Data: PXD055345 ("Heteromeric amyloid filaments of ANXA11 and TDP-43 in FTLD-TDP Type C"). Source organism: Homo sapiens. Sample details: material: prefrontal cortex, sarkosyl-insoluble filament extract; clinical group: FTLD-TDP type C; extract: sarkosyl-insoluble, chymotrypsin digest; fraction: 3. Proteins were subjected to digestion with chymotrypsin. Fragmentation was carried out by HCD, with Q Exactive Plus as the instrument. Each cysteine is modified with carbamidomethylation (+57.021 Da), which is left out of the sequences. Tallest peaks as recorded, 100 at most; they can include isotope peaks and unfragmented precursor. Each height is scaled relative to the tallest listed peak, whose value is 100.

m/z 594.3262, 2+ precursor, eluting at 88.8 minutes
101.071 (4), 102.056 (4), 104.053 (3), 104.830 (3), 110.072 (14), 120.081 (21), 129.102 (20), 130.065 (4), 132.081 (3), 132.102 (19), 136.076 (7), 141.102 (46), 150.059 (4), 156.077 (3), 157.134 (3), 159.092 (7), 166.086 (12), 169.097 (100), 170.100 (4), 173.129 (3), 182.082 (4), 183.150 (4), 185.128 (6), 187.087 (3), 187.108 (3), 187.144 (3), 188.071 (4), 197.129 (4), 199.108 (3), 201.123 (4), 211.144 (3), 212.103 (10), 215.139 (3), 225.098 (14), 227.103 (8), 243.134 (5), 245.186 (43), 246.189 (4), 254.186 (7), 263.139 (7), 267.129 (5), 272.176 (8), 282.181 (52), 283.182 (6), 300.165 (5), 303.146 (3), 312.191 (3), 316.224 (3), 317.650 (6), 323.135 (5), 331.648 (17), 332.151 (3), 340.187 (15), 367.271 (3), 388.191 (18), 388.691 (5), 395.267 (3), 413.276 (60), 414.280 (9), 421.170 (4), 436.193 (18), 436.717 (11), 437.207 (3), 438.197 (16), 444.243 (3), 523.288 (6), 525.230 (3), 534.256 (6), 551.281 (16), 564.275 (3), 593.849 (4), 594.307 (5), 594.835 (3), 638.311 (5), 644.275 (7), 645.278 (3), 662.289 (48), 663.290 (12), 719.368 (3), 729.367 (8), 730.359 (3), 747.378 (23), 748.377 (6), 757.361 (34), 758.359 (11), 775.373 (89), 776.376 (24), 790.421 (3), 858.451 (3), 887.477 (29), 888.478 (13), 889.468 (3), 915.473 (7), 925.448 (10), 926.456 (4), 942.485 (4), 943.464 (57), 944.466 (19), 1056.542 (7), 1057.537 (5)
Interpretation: HSPNPEIPALL
ID confidence: near certain, 99%
Formula: C54H86N14O16; Monoisotopic mass: 1186.6346 Da; Precursor mass error: +2.7 ppm; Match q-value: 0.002; Protein match: Fatty acid synthase (FASN, P49327); Protein positions: 360-370; Residues the ladder does not order: H1-S2, P3-N4
Fragment ions: 169.097 -> internal PA, 775.373 -> b7, 413.276 -> y4, 943.464 -> b9, 282.181 -> internal IPA, 662.289 -> b6, 141.102 -> internal PA-CO, 245.186 -> y2, 757.361 -> b7-H2O, 776.376 -> b7 M+1, 747.378 -> a7, 944.466 -> b9 M+1, 132.102 -> y1, 436.193 -> b4, 388.191 -> b7²⁺, 331.648 -> b6²⁺, 438.197 -> internal PNPE, 551.281 -> internal PNPEI, 340.187 -> internal PEI, 110.072 -> imm(H), 225.098 -> b2, 663.290 -> b6 M+1, 758.359 -> b7-H2O M+1, 436.717 -> b8²⁺, 212.103 -> internal PN, 925.448 -> b9-H2O, 414.280 -> y4 M+1, 227.103 -> internal PE, 915.473 -> a9, 1056.542 -> b10, 644.275 -> b6-H2O, 185.128 -> internal AL, 748.377 -> a7 M+1, 283.182 -> internal IPA M+1, 323.135 -> b6-NH3²⁺, 267.129 -> b5²⁺, 388.691 -> b7²⁺ M+1, 243.134 -> internal EI, 1057.537 -> b10 M+1, 170.100 -> internal PA M+1, 246.189 -> y2 M+1, 102.056 -> imm(E), 926.456 -> b9-H2O M+1, 183.150 -> internal IP-CO, 215.139 -> internal EI-CO, 316.224 -> y3, 645.278 -> b6-H2O M+1, 332.151 -> b6²⁺ M+1, 211.144 -> internal IP, 157.134 -> internal AL-CO, 395.267 -> y4-H2O, 199.108 -> internal PE-CO